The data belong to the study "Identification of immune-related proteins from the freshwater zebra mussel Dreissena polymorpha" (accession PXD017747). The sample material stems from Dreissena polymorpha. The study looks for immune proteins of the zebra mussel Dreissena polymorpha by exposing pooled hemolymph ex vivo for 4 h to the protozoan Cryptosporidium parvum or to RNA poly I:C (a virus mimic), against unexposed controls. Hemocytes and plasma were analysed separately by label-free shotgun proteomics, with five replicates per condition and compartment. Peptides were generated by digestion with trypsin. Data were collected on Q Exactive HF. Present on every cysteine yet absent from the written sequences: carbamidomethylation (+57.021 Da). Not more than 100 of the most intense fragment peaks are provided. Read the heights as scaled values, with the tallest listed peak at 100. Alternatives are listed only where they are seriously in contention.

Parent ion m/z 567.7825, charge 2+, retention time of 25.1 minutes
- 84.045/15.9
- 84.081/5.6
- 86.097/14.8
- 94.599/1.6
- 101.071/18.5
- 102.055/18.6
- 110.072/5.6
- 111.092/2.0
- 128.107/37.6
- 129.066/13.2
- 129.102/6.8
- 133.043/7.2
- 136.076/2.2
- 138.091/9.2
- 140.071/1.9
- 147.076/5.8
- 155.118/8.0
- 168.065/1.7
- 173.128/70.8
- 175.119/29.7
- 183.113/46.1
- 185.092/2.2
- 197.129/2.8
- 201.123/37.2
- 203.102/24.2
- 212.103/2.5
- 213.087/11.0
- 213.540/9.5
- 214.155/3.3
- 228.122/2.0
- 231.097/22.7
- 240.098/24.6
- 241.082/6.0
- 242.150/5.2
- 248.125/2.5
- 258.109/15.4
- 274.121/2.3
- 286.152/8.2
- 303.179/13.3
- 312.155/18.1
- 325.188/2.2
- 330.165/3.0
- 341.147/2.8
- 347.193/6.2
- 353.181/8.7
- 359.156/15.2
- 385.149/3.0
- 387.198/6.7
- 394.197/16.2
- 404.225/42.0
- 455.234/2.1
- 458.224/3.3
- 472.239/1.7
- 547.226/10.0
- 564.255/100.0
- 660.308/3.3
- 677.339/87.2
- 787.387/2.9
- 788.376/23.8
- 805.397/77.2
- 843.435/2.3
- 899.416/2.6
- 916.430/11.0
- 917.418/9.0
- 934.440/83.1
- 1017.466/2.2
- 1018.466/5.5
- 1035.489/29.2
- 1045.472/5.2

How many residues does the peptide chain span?
It contains 9 residues.

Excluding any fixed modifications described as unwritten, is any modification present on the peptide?
No, there is none to report.

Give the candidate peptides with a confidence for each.
#1 VTEQLCTQR	secure, 99%

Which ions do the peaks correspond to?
{"y4": 564.255, "y5": 677.339, "y7": 934.440, "y6": 805.397, "a2": 173.128, "b2-18": 183.113, "y3": 404.225, "b2": 201.123, "y1": 175.119, "y8": 1035.489, "internal EQ-18": 240.098, "internal TE-28": 203.102, "y6-17": 788.376, "internal TE": 231.097, "imm(E)": 102.055, "imm(Q)": 101.071, "b3-18": 312.155, "y6-18^2+": 394.197, "imm(E-18)": 84.045, "internal EQ": 258.109, "internal TEQ": 359.156, "imm(L/I)": 86.097, "y2": 303.179, "internal TE-18": 213.087, "y7-18": 916.430, "y4-17": 547.226, "y7-17": 917.418, "y2-17": 286.152, "imm(C(cam))": 133.043, "y3-17": 387.198, "y8-17": 1018.466, "internal QL": 242.150, "y5-17": 660.308, "internal QL-28": 214.155, "b4": 458.224, "b3": 330.165, "y6-18": 787.387, "internal TEQ-18": 341.147, "y4-17^2+": 274.121, "internal TEQL": 472.239}

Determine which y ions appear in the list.
y1, y2, y3, y4, y5, y6, y7 and y8.